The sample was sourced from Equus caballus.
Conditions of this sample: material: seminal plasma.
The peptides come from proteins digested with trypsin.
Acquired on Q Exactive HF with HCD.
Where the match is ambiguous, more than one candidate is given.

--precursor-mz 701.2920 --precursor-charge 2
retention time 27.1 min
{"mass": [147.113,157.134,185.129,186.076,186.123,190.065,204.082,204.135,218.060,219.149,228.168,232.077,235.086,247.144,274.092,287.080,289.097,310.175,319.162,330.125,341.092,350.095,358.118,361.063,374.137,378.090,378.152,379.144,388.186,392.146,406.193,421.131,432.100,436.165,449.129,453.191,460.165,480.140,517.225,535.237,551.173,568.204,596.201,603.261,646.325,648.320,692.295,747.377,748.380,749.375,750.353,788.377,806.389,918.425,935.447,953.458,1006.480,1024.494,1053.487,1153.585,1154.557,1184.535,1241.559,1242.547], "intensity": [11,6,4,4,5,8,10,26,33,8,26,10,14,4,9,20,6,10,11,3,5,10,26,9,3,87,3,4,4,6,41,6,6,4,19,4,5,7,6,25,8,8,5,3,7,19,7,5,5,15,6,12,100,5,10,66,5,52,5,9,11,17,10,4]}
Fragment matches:
y(1) +K	147.11
y(2) +G	204.14
y(3) +D	319.16
y(4) +S	406.19
y(5) +E	535.24
y(6) +L	648.32
y(7) +T	749.38
y(8) +G	806.39
y(9) +F	953.46
y(10) +A	1024.49
y(11) +C[Carbamidomethyl]	1184.54
y(12) +G	1241.56
b(2) +C[Carbamidomethyl]G	218.06
b(3) +C[Carbamidomethyl]	378.09
b(4) +A	449.13
b(5) +F	596.20
y(2)-H2O	186.12
y(4)-H2O	388.19
y(5)-H2O	517.23
y(8)-H2O	788.38
y(9)-H2O	935.45
y(10)-H2O	1006.48
a(2)	190.07
a(3)	350.10
a(4)	421.13
a(5)	568.20
precursor-H2O(2+)	692.30
C[Carbamidomethyl]A-CO internal	204.08
C[Carbamidomethyl]A internal	232.08
GC[Carbamidomethyl]A internal	289.10
C[Carbamidomethyl]AF internal	379.14
GC[Carbamidomethyl]AF internal	436.17
Leading candidate: C[Carbamidomethyl]GC[Carbamidomethyl]AFGTLESDGK 0.99
Modifications: carbamidomethylation on C1 and carbamidomethylation on C3; Calculated mass: 1400.5701 Da; Intensity explained: 72%; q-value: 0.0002; Protein match: Low-density lipoprotein receptor-related protein 2 (LRP2, F6ZGI6); Observed mass: 1400.569 Da; Stretches of unproven order: none